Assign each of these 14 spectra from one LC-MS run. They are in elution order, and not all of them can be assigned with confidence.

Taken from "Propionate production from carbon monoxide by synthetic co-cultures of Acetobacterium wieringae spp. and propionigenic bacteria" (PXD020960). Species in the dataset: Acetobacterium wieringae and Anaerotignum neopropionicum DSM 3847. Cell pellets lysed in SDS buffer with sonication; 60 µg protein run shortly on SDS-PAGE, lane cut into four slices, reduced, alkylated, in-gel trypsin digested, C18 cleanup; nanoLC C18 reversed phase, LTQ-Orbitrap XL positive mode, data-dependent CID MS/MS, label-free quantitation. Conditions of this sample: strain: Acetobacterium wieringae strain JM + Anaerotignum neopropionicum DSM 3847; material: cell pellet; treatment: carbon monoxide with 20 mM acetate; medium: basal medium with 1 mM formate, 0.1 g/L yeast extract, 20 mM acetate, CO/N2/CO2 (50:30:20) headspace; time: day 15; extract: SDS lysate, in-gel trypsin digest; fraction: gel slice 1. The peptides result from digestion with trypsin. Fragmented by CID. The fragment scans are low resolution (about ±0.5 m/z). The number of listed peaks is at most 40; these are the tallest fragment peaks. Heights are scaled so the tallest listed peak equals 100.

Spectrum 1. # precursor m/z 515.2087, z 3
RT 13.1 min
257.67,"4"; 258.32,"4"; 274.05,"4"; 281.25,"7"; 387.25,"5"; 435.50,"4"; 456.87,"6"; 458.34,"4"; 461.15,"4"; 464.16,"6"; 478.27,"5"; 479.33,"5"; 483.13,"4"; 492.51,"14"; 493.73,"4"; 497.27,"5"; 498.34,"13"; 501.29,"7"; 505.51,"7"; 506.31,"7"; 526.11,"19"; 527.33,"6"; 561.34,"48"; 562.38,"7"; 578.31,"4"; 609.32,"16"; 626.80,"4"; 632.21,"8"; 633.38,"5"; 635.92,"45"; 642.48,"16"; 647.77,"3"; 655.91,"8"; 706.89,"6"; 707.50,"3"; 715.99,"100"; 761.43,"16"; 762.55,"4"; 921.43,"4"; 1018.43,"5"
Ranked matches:
1. IC[+57.0215]DHPC[+57.0215]EAPC[+57.0215]ER (secure, 99%)
Modifications: carbamidomethylation on C2, carbamidomethylation on C6 and carbamidomethylation on C10
Theoretical neutral mass: 1542.6014 Da
Neutral mass: 1542.604 Da
Order not fixed by the main ion series: C10-R12
Peak identities: 715.99 is y11++; 561.34 is y4+; 635.92 is y10++; 526.11 is b4+; 761.43 is y6+; 492.51 is b8++; 498.34 is a4+; 632.21 is y5+; 562.38 is y4+ M+1; 281.25 is y4++; 456.87 is b7++; 464.16 is y3+; 1018.43 is y8+; 461.15 is y7++; 578.31 is y9++; 921.43 is y7+; 274.05 is b2+; 762.55 is y6+ M+1

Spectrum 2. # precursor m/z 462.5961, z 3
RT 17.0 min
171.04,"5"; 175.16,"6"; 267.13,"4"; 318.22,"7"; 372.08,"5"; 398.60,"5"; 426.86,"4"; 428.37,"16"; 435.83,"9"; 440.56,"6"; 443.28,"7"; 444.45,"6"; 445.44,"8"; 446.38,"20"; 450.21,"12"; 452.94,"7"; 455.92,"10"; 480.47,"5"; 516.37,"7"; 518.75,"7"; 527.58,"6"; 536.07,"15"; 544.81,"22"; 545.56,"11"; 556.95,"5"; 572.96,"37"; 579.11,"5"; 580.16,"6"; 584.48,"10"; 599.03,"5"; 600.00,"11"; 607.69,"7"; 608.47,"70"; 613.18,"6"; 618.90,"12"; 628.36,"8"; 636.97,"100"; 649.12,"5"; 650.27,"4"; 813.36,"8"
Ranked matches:
1. LGALKDSQINQAK (probable, 90%)
Modifications: none
Theoretical neutral mass: 1384.7674 Da
Protein: Tyrosine--tRNA ligase (tyrS, A0A1F2PKD1)
Position in protein: 279-291
Neutral mass: 1384.766 Da
Order not fixed by the main ion series: K5-Q8, I9-K13
Peak identities: 636.97 is y12++; 608.47 is y11++; 572.96 is y10++; 813.36 is b8+; 516.37 is y9++; 171.04 is b2+

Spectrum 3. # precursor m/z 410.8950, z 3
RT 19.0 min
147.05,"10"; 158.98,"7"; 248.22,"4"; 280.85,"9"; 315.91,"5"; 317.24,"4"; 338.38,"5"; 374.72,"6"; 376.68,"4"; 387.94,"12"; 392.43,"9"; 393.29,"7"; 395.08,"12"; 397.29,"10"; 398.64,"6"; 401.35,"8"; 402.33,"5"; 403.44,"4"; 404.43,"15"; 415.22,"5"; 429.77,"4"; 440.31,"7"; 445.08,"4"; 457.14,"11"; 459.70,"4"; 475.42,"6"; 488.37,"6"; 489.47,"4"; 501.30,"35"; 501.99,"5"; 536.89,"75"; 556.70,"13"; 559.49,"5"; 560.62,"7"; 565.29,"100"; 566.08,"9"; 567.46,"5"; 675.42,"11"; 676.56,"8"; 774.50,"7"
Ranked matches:
1. LDAVGNTTAAIGK (probable, 90%)
Modifications: none
Theoretical neutral mass: 1229.6616 Da
Neutral mass: 1229.663 Da
Order not fixed by the main ion series: A3-T7, T8-A10, I11-G12
Peak identities: 501.30 is y11++; 387.94 is y8++ or y4+; 147.05 is y1+; 280.85 is y6++; 559.49 is y12++; 317.24 is y3+

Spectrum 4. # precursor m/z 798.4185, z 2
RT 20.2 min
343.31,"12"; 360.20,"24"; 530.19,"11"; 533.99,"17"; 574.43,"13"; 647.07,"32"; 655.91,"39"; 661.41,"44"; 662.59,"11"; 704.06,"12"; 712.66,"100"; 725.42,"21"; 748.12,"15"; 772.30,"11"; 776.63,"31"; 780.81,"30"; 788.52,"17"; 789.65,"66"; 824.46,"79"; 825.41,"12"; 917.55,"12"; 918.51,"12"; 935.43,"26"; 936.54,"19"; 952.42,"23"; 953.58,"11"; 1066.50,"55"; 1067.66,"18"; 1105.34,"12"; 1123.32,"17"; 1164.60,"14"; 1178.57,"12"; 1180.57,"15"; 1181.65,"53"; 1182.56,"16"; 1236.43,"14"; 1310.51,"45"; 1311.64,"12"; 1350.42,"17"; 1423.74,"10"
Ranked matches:
1. TAIEDNKYSTINVK (secure, 99%)
Modifications: none
Theoretical neutral mass: 1594.8203 Da
Protein: Endo-1,4-beta-xylanase A (xynA1_11, A0A136WAY2)
Position in protein: 450-463
Neutral mass: 1594.822 Da
Order not fixed by the main ion series: none
Peak identities: 712.66 is y12++; 824.46 is y7+; 789.65 is precursor-H2O++; 1066.50 is y9+; 1181.65 is y10+; 1310.51 is y11+; 661.41 is y6+; 655.91 is y11++; 935.43 is b8+; 360.20 is y3+; 952.42 is y8+; 725.42 is b13++; 936.54 is b8+ M+1; 1067.66 is y9+ M+1; 533.99 is y9++; 1123.32 is b10+; 1350.42 is b12+; 1182.56 is y10+ M+1; 748.12 is y13++; 1164.60 is y10-NH3+; 1236.43 is b11+; 574.43 is y5+; 825.41 is y7+ M+1; 1311.64 is y11+ M+1; 1105.34 is b10-H2O+; 530.19 is b5+; 772.30 is b7+; 662.59 is y6+ M+1; 953.58 is y8+ M+1; 1423.74 is y12+

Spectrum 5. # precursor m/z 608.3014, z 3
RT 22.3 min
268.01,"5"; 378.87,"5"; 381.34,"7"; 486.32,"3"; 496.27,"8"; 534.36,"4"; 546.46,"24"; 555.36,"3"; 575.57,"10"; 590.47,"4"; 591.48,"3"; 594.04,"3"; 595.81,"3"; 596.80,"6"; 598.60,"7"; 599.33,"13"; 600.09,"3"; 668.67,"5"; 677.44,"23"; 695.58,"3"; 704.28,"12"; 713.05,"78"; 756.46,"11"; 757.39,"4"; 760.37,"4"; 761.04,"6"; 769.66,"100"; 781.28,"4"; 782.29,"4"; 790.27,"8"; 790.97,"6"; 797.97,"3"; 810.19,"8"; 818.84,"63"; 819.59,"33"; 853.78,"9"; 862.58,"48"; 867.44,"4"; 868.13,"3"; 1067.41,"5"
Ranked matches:
1. VSVLANHC[+57.0215]GEFIDHPK (secure, 99%)
Modifications: carbamidomethylation on C8
Theoretical neutral mass: 1821.8832 Da
Protein: Nickel-dependent lactate racemase (larA, A0A5D0WI55)
Position in protein: 193-208
Neutral mass: 1821.882 Da
Order not fixed by the main ion series: N6-E10, F11-I12, D13-H14, P15-K16
Peak identities: 769.66 is y13++; 713.05 is y12++; 818.84 is y14++; 862.58 is y15++; 546.46 is y14+++; 677.44 is y11++; 756.46 is y6+; 575.57 is y15+++; 853.78 is y15-H2O++ or y15-NH3++; 790.27 is b14++; 810.19 is y14-H2O++; 496.27 is y4+; 378.87 is y6++; 1067.41 is b10+; 867.44 is y7-H2O+; 534.36 is b10++; 757.39 is y6+ M+1

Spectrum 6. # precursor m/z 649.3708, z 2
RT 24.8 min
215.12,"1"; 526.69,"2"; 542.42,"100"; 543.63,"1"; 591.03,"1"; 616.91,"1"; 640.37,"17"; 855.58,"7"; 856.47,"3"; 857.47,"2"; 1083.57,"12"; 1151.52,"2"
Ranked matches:
1. LTPEQQEIVLK (probable, 90%)
Modifications: none
Theoretical neutral mass: 1296.7289 Da
Protein: 2,3-diketo-L-gulonate-binding periplasmic protein YiaO (yiaO_1, A0A136WHI4)
Position in protein: 283-293
Neutral mass: 1296.727 Da
Order not fixed by the main ion series: L1-T2, P3-L10
Peak identities: 542.42 is y9++; 640.37 is precursor-H2O++; 1083.57 is y9+; 1151.52 is b10+; 215.12 is b2+

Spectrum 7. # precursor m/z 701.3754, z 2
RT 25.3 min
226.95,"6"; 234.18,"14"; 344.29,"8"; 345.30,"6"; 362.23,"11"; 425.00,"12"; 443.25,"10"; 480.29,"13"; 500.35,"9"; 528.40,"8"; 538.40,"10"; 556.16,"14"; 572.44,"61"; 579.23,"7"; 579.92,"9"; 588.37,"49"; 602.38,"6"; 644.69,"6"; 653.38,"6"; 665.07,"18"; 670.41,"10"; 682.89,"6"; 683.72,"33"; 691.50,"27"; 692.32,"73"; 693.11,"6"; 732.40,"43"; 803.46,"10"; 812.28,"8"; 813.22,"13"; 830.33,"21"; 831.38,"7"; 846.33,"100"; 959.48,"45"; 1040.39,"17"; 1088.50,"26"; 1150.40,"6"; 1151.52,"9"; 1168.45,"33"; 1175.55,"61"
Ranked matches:
1. LLSEINC[+57.0215]PIQSK (secure, 99%)
Modifications: carbamidomethylation on C7
Theoretical neutral mass: 1400.7334 Da
Neutral mass: 1400.736 Da
Order not fixed by the main ion series: P8-I9, S11-K12
Peak identities: 846.33 is y7+; 692.32 is precursor-H2O++; 572.44 is y5+; 1175.55 is y10+; 588.37 is y10++; 959.48 is y8+; 732.40 is y6+; 1168.45 is b10+; 1088.50 is y9+; 830.33 is b7+; 1040.39 is b9+; 556.16 is b5+; 234.18 is y2+; 813.22 is b7-NH3+; 480.29 is y8++; 362.23 is y3+; 443.25 is b4+; 538.40 is b5-H2O+; 670.41 is b6+; 1151.52 is b10-NH3+; 528.40 is a5+; 344.29 is y3-H2O+; 812.28 is b7-H2O+; 579.23 is y10-H2O++; 831.38 is b7+ M+1; 1150.40 is b10-H2O+; 226.95 is b2+; 644.69 is y11++; 653.38 is b6-NH3+

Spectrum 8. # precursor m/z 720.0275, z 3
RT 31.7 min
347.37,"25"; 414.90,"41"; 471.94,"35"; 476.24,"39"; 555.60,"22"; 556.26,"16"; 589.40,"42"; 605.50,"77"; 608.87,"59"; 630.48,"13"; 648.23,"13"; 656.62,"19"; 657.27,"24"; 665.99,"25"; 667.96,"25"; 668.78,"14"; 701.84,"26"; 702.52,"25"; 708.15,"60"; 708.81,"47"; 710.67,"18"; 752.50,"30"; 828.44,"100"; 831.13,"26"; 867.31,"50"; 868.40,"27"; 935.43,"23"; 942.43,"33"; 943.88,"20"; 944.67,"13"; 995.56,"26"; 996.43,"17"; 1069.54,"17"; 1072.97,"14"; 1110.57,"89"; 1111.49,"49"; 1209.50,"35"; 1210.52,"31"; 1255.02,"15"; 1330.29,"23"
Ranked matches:
1. LGIINGDTGNNFNPTNNINR (uncertain, 60%)
Neutral mass: 2157.061 Da
Peak identities: 828.44 is y7+; 608.87 is b12++; 414.90 is y7++; 471.94 is y8++; 942.43 is y8+; 665.99 is b13++; 935.43 is b18++; 1069.54 is b11+; 630.48 is y5+

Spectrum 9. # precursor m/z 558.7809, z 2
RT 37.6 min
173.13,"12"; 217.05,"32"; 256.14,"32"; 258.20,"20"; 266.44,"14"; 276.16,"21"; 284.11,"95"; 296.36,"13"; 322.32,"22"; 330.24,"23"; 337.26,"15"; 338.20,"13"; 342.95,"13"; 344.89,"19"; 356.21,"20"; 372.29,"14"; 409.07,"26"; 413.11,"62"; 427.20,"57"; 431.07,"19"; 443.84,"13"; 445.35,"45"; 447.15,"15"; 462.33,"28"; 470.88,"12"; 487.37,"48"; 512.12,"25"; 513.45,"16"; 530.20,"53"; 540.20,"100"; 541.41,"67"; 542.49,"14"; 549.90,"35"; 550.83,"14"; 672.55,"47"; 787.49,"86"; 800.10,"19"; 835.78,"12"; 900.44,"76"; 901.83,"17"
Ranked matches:
1. TDLDLPWEK (secure, 99%)
Modifications: none
Theoretical neutral mass: 1115.5499 Da
Protein: S-adenosylmethionine synthase (metK, A0A136WBY3)
Position in protein: 373-381
Neutral mass: 1115.547 Da
Order not fixed by the main ion series: T1-D2, L5-P6, E8-K9
Peak identities: 787.49 is y6+; 900.44 is y7+; 427.20 is b4-H2O+; 672.55 is y5+; 445.35 is b4+; 549.90 is precursor-H2O++; 217.05 is b2+; 462.33 is y3+; 330.24 is b3+; 276.16 is y2+; 258.20 is y2-H2O+

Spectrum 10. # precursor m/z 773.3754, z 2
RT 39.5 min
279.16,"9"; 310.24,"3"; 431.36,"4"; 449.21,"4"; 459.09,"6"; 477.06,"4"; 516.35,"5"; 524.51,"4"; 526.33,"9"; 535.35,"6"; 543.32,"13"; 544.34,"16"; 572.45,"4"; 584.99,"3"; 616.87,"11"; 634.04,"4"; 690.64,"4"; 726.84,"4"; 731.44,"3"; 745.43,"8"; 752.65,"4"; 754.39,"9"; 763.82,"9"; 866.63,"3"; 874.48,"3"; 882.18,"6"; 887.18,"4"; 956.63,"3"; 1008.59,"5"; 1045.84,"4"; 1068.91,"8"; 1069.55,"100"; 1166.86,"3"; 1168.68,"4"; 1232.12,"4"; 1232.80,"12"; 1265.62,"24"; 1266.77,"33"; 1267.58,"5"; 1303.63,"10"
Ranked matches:
1. ELAYPDSVVDFYK (probable, 90%)
Modifications: none
Theoretical neutral mass: 1544.7399 Da
Neutral mass: 1544.736 Da
Order not fixed by the main ion series: E1-L2, P5-V9, D10-F11, Y12-K13
Peak identities: 1069.55 is y9+; 1232.80 is y10+; 616.87 is y10++; 1303.63 is y11+; 526.33 is y9-H2O++; 535.35 is y9++; 459.09 is b4-H2O+; 477.06 is b4+; 572.45 is y4+; 449.21 is a4+; 956.63 is b9-H2O+; 310.24 is y2+

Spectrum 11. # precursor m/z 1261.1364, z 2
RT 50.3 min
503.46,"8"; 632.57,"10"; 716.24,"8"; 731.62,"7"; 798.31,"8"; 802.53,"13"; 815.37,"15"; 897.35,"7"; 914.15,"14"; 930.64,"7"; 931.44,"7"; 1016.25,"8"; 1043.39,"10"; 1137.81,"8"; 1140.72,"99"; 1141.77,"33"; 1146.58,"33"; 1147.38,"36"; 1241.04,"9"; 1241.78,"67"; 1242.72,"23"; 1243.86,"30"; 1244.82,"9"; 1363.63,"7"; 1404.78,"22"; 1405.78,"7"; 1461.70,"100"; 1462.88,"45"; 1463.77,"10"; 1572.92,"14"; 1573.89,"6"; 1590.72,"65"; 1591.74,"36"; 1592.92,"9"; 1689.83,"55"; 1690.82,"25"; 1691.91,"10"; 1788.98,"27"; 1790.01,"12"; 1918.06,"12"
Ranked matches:
1. NDNFLEVVEGYTPLQAVEEAKR (secure, 99%)
Modifications: none
Theoretical neutral mass: 2520.2496 Da
Neutral mass: 2520.258 Da
Order not fixed by the main ion series: N1-D2, N3-F4, P13-L14, A16-V17, E19-R22
Peak identities: 1461.70 is y13+; 1140.72 is y10+; 1241.78 is y11+; 1590.72 is y14+; 1689.83 is y15+; 1462.88 is y13+ M+1; 1146.58 is y20++; 1141.77 is y10+ M+1; 1788.98 is y16+; 1690.82 is y15+ M+1; 1242.72 is y11+ M+1; 1404.78 is y12+; 815.37 is b7-NH3+; 1572.92 is y14-H2O+; 802.53 is y7+; 1918.06 is y17+; 1790.01 is y16+ M+1; 632.57 is y5+; 1043.39 is b9-NH3+ or y9+; 1137.81 is y20-H2O++; 716.24 is b6-NH3+; 503.46 is y4+; 1016.25 is y18++; 930.64 is y8+; 1363.63 is b12-H2O+; 1405.78 is y12+ M+1

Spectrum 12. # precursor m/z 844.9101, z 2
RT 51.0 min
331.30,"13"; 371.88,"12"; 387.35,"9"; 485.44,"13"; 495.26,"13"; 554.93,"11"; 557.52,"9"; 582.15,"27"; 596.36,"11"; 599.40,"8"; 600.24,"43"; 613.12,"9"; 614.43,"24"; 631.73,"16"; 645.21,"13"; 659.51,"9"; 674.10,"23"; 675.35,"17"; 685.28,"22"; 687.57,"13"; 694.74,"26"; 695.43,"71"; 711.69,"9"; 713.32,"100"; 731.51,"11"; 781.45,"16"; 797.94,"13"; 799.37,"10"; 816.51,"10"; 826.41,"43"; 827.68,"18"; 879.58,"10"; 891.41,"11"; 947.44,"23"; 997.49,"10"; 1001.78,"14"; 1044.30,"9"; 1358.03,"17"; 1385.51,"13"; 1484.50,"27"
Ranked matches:
1. DIMDAVDEIGADISPK (uncertain, 60%)
Neutral mass: 1687.806 Da
Peak identities: 645.21 is b6+; 331.30 is y3+; 687.57 is y7+

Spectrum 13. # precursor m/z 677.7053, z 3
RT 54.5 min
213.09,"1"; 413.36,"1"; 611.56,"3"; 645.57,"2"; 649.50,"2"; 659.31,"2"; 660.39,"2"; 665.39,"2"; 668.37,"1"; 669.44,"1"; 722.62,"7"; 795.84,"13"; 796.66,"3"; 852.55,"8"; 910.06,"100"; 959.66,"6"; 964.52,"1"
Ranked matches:
1. IVDLFNEIEAYIPNPKR (probable, 90%)
Modifications: none
Theoretical neutral mass: 2030.0837 Da
Protein: Elongation factor Tu (tuf, A0A136WDQ3)
Position in protein: 191-207
Neutral mass: 2030.094 Da
Order not fixed by the main ion series: N6-I12, P13-R17
Peak identities: 910.06 is y15++; 795.84 is y13++; 852.55 is y14++; 722.62 is y12++; 959.66 is y16++; 611.56 is y5+

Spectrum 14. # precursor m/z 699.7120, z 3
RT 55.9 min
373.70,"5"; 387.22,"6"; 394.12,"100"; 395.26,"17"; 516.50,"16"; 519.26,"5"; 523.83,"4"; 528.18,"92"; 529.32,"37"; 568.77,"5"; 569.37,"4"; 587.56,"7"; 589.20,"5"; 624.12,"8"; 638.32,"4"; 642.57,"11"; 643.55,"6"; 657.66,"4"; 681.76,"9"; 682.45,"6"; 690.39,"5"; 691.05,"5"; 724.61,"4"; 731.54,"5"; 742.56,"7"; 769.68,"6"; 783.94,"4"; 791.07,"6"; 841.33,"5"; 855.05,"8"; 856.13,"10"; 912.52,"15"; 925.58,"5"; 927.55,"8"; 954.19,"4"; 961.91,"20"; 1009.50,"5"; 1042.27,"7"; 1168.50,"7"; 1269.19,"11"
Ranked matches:
1. NEPISEVGVIDSDLLEIVR (probable, 90%)
Modifications: none
Theoretical neutral mass: 2096.1001 Da
Protein: ABC transporter ATPase (ACWI_21000, A0A1F2PG48)
Position in protein: 55-73
Neutral mass: 2096.114 Da
Order not fixed by the main ion series: N1-V9, I10-D13
Peak identities: 961.91 is b18++; 516.50 is y4+; 912.52 is b17++; 856.13 is b16++; 927.55 is y17++ or y8-NH3+; 742.56 is y6+; 387.22 is y3+; 925.58 is b9+; 724.61 is y6-H2O+